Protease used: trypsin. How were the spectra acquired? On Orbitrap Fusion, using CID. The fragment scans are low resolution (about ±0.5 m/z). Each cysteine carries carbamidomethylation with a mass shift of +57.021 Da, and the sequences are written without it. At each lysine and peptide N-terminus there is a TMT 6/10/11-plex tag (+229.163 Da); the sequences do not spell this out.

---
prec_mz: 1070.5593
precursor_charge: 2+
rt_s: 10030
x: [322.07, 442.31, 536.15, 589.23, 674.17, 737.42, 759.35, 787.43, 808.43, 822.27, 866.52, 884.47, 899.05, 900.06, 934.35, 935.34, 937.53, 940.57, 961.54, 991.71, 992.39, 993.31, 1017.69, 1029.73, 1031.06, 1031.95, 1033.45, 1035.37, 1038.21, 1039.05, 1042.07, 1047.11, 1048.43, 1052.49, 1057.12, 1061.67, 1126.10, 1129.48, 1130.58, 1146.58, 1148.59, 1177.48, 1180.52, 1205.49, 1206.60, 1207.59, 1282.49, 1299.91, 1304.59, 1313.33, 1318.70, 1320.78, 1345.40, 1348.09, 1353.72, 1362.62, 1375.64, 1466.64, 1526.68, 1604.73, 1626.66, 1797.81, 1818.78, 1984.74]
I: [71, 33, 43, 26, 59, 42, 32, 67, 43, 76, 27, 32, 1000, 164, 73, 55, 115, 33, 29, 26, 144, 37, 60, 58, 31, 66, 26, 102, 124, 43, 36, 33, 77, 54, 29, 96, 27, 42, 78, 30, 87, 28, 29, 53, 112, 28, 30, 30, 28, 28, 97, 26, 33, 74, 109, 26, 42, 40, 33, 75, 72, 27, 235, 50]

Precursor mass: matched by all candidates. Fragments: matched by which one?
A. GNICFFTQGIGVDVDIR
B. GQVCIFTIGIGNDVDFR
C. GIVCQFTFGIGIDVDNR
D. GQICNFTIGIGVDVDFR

Candidate B.

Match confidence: 99%
Peak assignments:
1818.78	b15
992.39	y9
1206.60	y11
1353.72	y12
1035.37	b7
1318.70	b10
1061.67	parent-H2O 2+
1148.59	b8
1130.58	b8-H2O
822.27	y7
1604.73	b13
934.35	b6
1626.66	y14
322.07	y2
787.43	b5
674.17	b4
1205.49	b9
536.15	y4
1375.64	b11
1466.64	y13
993.31	y9 M+1
759.35	a5
1177.48	a9
1207.59	y11 M+1